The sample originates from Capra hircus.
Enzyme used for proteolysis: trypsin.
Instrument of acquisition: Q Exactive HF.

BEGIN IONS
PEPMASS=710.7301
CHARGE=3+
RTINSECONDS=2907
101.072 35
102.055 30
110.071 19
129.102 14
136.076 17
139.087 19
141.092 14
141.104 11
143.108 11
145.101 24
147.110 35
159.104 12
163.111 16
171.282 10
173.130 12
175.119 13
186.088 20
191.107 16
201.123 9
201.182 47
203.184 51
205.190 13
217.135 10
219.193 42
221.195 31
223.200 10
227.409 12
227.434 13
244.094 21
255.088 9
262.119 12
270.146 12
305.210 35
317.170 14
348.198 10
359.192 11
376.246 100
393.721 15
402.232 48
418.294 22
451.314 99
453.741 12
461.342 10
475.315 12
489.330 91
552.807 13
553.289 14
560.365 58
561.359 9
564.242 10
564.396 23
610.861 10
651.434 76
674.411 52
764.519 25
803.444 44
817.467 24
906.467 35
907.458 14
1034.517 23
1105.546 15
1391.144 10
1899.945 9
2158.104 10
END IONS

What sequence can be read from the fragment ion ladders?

The precursor appears at m/z 710.7301 with charge 3+; its neutral mass is 2129.168 Da.

y series, reading in from the C-terminus, initial value water plus a proton (19.018):
y1 451.314: +432.296 = K(+304.21)
y2 564.396: +113.082 = L/I
y3 651.434: +87.038 = S
y4 764.519: +113.085 = L/I
Subtracting the last y ion from MH+: 1365.66 = an open gap

In the b series, reading runs from the N-terminus and begins at a proton (1.007):
b1 376.246: +375.239 = A with the terminal +304.21
b2 489.330: +113.084 = L/I
b3 560.365: +71.035 = A
b4 674.411: +114.046 = N
b5 803.444: +129.033 = E
b6 906.467: +103.023 = C
b7 1034.517: +128.050 = Q
b8 1105.546: +71.029 = A

Between the cleavages of b 1105.546 and y 764.519, by the precursor mass: 261.12 = a gap that fits F + N (order open)

Sequence with mass gaps: (itraq8)-ALANECQA[261.12 Da]LSLK(itraq8). Any L could be I.

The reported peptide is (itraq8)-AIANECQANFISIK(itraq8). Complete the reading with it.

NF weighs 261.111, for the gap of 261.12.
Whole peptide: calculated 2129.176 Da, measured 2129.168.

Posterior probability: 0.99
Assignments: 451.314 y1 | 564.396 y2 | 651.434 y3 | 764.519 y4 | 376.246 b1 | 489.330 b2 | 560.365 b3 | 674.411 b4 | 803.444 b5 | 906.467 b6 | 1034.517 b7 | 1105.546 b8 | 461.342 a2 | 186.088 int(AN) | 201.123 int(IS) | 101.072 imm. Q | 102.055 imm. E | 305.210 tag ion